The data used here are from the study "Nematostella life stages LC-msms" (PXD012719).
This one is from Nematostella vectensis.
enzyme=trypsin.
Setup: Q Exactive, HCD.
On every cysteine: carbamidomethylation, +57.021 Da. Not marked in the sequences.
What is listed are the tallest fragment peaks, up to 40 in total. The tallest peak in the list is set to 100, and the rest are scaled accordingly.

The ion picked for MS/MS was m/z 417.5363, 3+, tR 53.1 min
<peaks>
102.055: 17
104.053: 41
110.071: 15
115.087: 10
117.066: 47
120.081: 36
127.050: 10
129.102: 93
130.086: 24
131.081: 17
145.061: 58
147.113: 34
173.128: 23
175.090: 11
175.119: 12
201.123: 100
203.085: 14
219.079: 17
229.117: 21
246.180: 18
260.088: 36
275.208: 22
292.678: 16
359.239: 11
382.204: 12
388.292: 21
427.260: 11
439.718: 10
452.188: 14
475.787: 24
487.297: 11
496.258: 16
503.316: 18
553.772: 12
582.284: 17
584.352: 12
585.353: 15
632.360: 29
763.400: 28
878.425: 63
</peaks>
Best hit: SGDIDMEDLKK, firm
Measured neutral mass: 1249.587 Da
Stretches of unproven order: none
Annotated peaks:
  102.055 immonium E
  104.053 immonium M
  117.066 a2
  127.050 b2-H2O
  129.102 y1-H2O
  130.086 y1-NH3
  145.061 b2
  147.113 y1
  201.123 int DI-CO
  229.117 int DI
  260.088 b3
  275.208 y2
  382.204 y6++
  388.292 y3
  439.718 y7++
  496.258 y8++
  503.316 y4
  553.772 y9++
  582.284 y10++
  632.360 y5
  763.400 y6
  878.425 y7